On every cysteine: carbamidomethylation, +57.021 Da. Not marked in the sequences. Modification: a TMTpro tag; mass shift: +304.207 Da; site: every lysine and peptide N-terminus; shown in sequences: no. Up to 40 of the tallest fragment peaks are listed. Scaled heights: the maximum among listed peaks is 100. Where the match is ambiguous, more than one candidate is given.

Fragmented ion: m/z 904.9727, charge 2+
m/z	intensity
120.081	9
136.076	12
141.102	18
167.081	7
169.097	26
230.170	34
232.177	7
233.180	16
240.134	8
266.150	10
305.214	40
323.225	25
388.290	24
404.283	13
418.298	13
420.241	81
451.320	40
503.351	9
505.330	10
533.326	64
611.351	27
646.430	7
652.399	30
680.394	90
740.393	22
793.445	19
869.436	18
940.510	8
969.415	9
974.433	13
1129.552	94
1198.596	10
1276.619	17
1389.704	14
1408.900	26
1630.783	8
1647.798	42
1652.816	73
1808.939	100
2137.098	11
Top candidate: DLFPYEECK
Conf.: 99%
Modified residues: only the fixed ones
Monoisotopic mass: 1807.9312 Da
Precursor mass error: -0.2 ppm
Matched intensity: 62%
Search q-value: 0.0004
Protein match: Hepatoma-derived growth factor (HDGF, A0A9F5IPN4)
Stretches of unproven order: P4-Y5
Peak annotations: {"451.320": "y1", "611.351": "y2", "740.393": "y3", "869.436": "y4", "1129.552": "y6", "1276.619": "y7", "1389.704": "y8", "420.241": "b1", "533.326": "b2", "680.394": "b3", "940.510": "b5", "1198.596": "b7", "505.330": "a2", "652.399": "a3", "1808.939": "precursor", "120.081": "immonium F", "136.076": "immonium Y", "305.214": "cleaved tag"}

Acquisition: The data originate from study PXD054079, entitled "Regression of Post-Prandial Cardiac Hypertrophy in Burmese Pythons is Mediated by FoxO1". The sample was obtained from Python bivittatus. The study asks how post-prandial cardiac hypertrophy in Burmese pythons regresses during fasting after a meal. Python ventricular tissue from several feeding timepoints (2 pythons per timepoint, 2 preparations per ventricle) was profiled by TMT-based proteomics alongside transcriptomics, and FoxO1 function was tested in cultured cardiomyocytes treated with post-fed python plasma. The sample: material: heart ventricle tissue; mixed: pooled feeding timepoints (TMT multiplex). The peptides result from digestion with trypsin. Spectra were acquired on Q Exactive HF-X. Where isotope peaks gave a fragment's charge, it was converted to its singly charged m/z.